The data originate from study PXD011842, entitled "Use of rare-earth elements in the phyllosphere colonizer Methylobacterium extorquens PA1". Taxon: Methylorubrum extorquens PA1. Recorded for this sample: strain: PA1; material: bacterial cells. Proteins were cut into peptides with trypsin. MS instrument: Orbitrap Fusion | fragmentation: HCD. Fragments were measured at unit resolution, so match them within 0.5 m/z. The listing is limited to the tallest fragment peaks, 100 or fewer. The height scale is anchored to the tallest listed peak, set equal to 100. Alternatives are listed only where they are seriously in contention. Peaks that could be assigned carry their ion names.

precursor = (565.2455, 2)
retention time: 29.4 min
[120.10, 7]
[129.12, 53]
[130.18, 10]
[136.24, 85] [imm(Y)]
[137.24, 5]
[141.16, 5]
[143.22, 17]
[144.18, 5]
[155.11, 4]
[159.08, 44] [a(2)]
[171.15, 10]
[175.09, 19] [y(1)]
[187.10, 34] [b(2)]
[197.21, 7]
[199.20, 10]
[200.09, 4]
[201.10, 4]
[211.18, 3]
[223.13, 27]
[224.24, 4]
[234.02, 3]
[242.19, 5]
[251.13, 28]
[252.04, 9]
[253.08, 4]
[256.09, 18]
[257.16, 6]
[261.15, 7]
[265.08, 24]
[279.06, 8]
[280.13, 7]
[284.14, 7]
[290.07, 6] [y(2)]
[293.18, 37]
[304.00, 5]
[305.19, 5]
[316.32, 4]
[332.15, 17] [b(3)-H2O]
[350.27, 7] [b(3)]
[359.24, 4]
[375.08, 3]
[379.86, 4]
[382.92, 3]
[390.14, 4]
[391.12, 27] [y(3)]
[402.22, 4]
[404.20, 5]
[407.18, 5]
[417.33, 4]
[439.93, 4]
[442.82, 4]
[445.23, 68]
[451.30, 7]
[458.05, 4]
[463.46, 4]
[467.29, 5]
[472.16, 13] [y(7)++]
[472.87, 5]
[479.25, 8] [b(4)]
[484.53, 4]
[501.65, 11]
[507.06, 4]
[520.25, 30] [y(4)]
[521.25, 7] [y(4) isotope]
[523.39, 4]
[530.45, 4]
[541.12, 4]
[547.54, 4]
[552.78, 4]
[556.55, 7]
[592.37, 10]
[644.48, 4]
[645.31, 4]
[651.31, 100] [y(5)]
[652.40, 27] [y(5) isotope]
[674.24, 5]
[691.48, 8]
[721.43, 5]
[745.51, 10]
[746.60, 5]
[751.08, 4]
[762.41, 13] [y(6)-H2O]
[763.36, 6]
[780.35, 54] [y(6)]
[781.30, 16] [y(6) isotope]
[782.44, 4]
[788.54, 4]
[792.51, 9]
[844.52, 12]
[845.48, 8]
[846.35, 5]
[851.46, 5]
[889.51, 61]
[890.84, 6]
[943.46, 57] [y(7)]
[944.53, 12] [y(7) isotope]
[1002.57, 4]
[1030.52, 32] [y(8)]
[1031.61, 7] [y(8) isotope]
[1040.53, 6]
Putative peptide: VSYEMETDR
Confidence in the match: high
Chemical formula: C46H72N12O19S; Mass error: +0.6 ppm; Matched intensity: 46%; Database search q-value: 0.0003; Species: Methylorubrum extorquens; Order not fixed by the main ion series: none